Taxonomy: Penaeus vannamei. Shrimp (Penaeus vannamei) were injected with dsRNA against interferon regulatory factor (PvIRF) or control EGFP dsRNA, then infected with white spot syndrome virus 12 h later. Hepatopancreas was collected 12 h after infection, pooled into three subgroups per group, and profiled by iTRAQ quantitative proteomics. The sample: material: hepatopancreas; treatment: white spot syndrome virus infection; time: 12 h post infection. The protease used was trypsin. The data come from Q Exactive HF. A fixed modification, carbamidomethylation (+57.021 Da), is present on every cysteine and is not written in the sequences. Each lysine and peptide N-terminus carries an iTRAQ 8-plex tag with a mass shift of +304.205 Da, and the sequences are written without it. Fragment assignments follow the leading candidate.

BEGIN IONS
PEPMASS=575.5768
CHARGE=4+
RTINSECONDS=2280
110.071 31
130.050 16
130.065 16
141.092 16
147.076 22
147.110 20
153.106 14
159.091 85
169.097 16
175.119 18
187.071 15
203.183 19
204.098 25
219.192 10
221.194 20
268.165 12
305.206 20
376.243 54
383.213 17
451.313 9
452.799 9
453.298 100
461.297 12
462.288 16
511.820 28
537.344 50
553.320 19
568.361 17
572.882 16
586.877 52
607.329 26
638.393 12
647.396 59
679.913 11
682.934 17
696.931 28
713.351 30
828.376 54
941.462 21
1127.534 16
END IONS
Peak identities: 175.12 -> y1 +R | 383.21 -> y3 +HA | 553.32 -> y5 +GI | 713.35 -> y6 +C | 828.38 -> y7 +D | 941.46 -> y8 +I | 1127.53 -> y9 +W | 376.24 -> b1 +A | 453.30 -> b3^2+ +PK | 537.34 -> b5^2+ +PA | 586.88 -> b6^2+ +V | 679.91 -> b7^2+ +W | 169.10 -> internal PA | 268.17 -> internal PAV | 110.07 -> imm H | 159.09 -> imm W
ID: APKPAVWIDCGIHAR
Match confidence: 0.99
Mods: only the fixed ones
Intensity explained: 56%
Bonds covered: 10 of 14
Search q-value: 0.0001
Organism: Penaeus vannamei